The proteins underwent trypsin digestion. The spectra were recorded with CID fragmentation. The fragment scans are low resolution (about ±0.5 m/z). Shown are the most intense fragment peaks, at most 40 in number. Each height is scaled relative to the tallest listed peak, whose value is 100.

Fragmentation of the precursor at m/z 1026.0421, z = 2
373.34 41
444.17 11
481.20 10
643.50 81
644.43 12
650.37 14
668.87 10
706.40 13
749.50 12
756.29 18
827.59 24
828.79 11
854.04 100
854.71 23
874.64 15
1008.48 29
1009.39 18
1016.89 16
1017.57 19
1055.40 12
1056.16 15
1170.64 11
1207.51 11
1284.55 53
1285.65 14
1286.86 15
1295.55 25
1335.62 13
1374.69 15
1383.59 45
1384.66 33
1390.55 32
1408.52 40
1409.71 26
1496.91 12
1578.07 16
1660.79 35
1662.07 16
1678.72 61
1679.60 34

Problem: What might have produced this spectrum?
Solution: ADGTPLIVNDEVAIQAAPTR
Estimated confidence: 0.99

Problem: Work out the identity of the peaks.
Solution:
y16²⁺	854.04
y6	643.50
b17	1678.72
y12	1284.55
y13	1383.59
y3	373.34
b14	1408.52
b17-H2O	1660.79
b17 isotope	1679.60
y13 isotope	1384.66
b14-H2O	1390.55
b14 isotope	1409.71
b13	1295.55
y8	827.59
y7	756.29
prec-H2O²⁺	1016.89
y12 isotope	1285.65
b7-H2O	650.37
y10	1055.40
y14	1496.91
y6 isotope	644.43
y4	444.17
y8 isotope	828.79
b12-NH3	1207.51
y11	1170.64